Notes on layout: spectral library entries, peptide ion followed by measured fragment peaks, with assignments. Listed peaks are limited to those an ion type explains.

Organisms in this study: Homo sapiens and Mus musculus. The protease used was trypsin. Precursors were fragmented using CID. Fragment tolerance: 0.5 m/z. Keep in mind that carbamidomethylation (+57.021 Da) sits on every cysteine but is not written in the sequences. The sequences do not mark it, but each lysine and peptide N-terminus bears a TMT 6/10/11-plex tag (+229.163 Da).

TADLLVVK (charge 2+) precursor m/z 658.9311
-----
    331.22|95 [b1]
    376.13|354 [y1]
    377.21|47 [y1 isotope]
    402.14|64 [b2]
    475.28|462 [y2]
    476.36|66 [y2 isotope]
    517.18|972 [b3]
    574.24|323 [y3]
    575.38|59 [y3 isotope]
    630.24|233 [b4]
    649.99|514 [precursor-H2O++]
    687.31|238 [y4]
    688.30|49 [y4 isotope]
    743.41|394 [b5]
    800.70|999 [y5]
    842.39|338 [b6]
    843.57|113 [b6 isotope]
    897.41|41 [y6-H2O]
    915.36|93 [y6]
    941.71|295 [b7]
    986.63|190 [y7]
-----
Confidence: 99%